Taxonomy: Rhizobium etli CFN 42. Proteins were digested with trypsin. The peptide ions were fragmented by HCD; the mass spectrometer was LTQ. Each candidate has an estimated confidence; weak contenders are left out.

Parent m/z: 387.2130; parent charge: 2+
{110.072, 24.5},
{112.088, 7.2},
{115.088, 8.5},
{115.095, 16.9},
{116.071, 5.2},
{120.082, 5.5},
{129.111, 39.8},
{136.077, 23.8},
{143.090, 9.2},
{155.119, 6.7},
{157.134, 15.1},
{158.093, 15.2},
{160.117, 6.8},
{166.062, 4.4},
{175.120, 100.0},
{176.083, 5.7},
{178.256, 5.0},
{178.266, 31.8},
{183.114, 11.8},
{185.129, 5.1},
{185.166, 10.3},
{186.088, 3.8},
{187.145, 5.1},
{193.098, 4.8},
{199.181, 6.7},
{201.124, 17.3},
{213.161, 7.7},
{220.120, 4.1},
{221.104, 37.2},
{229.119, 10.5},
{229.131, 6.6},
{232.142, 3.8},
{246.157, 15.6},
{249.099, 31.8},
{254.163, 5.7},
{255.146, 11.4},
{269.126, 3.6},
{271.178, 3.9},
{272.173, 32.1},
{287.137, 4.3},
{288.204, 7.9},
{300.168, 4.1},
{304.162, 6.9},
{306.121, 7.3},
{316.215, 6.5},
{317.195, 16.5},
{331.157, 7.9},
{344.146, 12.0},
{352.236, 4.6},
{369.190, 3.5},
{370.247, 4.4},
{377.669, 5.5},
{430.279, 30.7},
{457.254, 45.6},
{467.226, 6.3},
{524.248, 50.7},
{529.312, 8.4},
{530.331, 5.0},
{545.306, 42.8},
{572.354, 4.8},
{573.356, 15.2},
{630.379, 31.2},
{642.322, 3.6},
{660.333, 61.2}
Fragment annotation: 175.120 y1 +R | 246.157 y2 +A | 317.195 y3 +A | 430.279 y4 +I | 545.306 y5 +D | 660.333 y6 +D | 229.119 b2 +LD | 344.146 b3 +D | 158.093 y1-NH3 | 229.131 y2-NH3 | 300.168 y3-NH3 | 642.322 y6-H2O | 201.124 a2 | 112.088 Imm-R-NH3
Call: LDDIAAR [50%]; or LDDLAAR [50%]
The I/L forms fit the peaks equally well.
Measured neutral mass: 772.411 Da